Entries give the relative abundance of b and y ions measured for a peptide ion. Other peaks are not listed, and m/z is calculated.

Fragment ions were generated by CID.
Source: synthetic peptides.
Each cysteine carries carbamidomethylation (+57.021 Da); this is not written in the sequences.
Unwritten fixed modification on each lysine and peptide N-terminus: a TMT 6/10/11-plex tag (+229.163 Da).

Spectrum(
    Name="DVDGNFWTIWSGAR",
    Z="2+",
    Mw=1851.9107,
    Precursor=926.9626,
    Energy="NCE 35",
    peak_list=[(345.197,200,"b(1)"),(390.210,40,"y(4)"),(444.266,90,"b(2)"),(559.292,839,"b(3)"),(576.289,140,"y(5)"),(616.314,40,"b(4)"),(647.820,30,"y(11)^2+"),(689.373,80,"y(6)"),(730.357,160,"b(5)"),(790.421,130,"y(7)"),(877.425,180,"b(6)"),(976.500,140,"y(8)"),(1063.505,120,"b(7)"),(1123.568,100,"y(9)"),(1164.552,110,"b(8)"),(1237.611,40,"y(10)"),(1277.636,180,"b(9)"),(1294.633,999,"y(11)"),(1409.660,160,"y(12)"),(1463.716,40,"b(10)"),(1508.728,170,"y(13)"),(1550.748,20,"b(11)"),(1607.769,20,"b(12)"),(1678.806,50,"b(13)")]
)

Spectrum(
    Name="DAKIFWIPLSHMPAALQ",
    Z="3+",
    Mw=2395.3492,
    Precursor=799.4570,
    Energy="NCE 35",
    peak_list=[(260.160,17,"y(2)"),(345.197,34,"b(1)"),(443.792,34,"b(4)^2+"),(484.255,34,"y(9)^2+"),(499.287,237,"y(5)"),(517.326,119,"b(5)^2+"),(589.324,339,"y(11)^2+"),(610.366,390,"b(6)^2+"),(630.328,51,"y(6)"),(666.908,745,"b(7)^2+"),(755.897,17,"y(13)^2+"),(767.387,68,"y(7)"),(771.976,136,"b(9)^2+"),(773.492,85,"b(3)"),(815.492,203,"b(10)^2+"),(854.419,17,"y(8)"),(884.022,508,"b(11)^2+"),(886.576,34,"b(4)"),(949.542,999,"b(12)^2+"),(998.068,34,"b(13)^2+"),(1026.587,34,"y(16)^2+"),(1033.645,85,"b(5)"),(1064.556,271,"y(10)"),(1069.105,186,"b(15)^2+"),(1125.647,254,"b(16)^2+"),(1177.640,17,"y(11)"),(1219.724,34,"b(6)"),(1332.808,119,"b(7)"),(1363.719,34,"y(12)"),(1542.945,17,"b(9)")]
)

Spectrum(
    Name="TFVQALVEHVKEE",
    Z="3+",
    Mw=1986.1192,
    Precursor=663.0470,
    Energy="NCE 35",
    peak_list=[(331.218,27,"b(1)"),(367.218,13,"y(4)^2+"),(435.748,253,"y(5)^2+"),(478.286,107,"b(2)"),(500.269,80,"y(6)^2+"),(549.803,93,"y(7)^2+"),(577.355,213,"b(3)"),(606.345,93,"y(8)^2+"),(627.856,480,"b(9)^2+"),(634.361,999,"y(3)"),(641.864,93,"y(9)^2+"),(677.390,253,"b(10)^2+"),(705.413,226,"b(4)"),(705.893,93,"y(10)^2+"),(733.429,639,"y(4)"),(755.427,13,"y(11)^2+"),(776.450,586,"b(5)"),(828.962,40,"y(12)^2+"),(856.019,13,"b(11)^2+"),(870.488,519,"y(5)"),(889.534,453,"b(6)"),(988.603,280,"b(7)"),(999.531,320,"y(6)"),(1098.599,107,"y(7)"),(1117.646,453,"b(8)"),(1211.683,13,"y(8)")]
)

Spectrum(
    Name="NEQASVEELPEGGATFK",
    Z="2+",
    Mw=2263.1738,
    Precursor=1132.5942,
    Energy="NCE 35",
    peak_list=[(344.213,20,"b(1)"),(376.276,50,"y(1)"),(473.256,80,"b(2)"),(523.344,80,"y(2)"),(601.314,100,"b(3)"),(624.392,70,"y(3)"),(672.351,100,"b(4)"),(695.429,40,"y(4)"),(752.450,50,"y(5)"),(753.406,10,"y(12)^2+"),(759.383,130,"b(5)"),(809.472,250,"y(6)"),(858.452,140,"b(6)"),(938.514,30,"y(7)"),(987.494,210,"b(7)"),(1035.567,999,"y(8)"),(1116.537,300,"b(8)"),(1148.651,170,"y(9)"),(1229.621,569,"b(9)"),(1277.694,110,"y(10)"),(1326.674,20,"b(10)"),(1406.736,170,"y(11)"),(1455.716,80,"b(11)"),(1505.805,60,"y(12)"),(1592.837,100,"y(13)"),(1640.797,20,"b(14)"),(1663.874,50,"y(14)"),(1741.844,20,"b(15)"),(1791.933,20,"y(15)"),(1888.913,20,"b(16)"),(1920.975,10,"y(16)")]
)

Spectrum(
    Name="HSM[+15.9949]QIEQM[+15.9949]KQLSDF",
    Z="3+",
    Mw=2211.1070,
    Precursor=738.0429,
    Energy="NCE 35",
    peak_list=[(281.113,77,"y(2)"),(365.181,282,"b(4)^2+"),(367.229,77,"b(1)"),(368.145,77,"y(3)"),(421.723,179,"b(5)^2+"),(454.261,77,"b(2)"),(481.229,128,"y(4)"),(486.245,435,"b(6)^2+"),(550.274,384,"b(7)^2+"),(557.294,179,"y(7)^2+"),(601.297,128,"b(3)"),(609.288,333,"y(5)"),(621.323,77,"y(8)^2+"),(623.792,359,"b(8)^2+"),(685.845,77,"y(9)^2+"),(729.355,102,"b(4)"),(802.420,999,"b(9)^2+"),(842.439,179,"b(5)"),(866.450,743,"b(10)^2+"),(923.450,769,"y(13)^2+"),(966.546,307,"y(6)"),(971.482,179,"b(6)"),(1024.021,77,"b(13)^2+"),(1099.540,51,"b(7)"),(1113.581,77,"y(7)"),(1241.640,77,"y(8)"),(1370.682,77,"y(9)")]
)

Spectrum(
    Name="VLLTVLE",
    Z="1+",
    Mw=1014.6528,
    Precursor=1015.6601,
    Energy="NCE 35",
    peak_list=[(329.239,80,"b(1)"),(442.323,200,"b(2)"),(555.407,350,"b(3)"),(656.454,529,"b(4)"),(755.523,869,"b(5)"),(868.607,999,"b(6)")]
)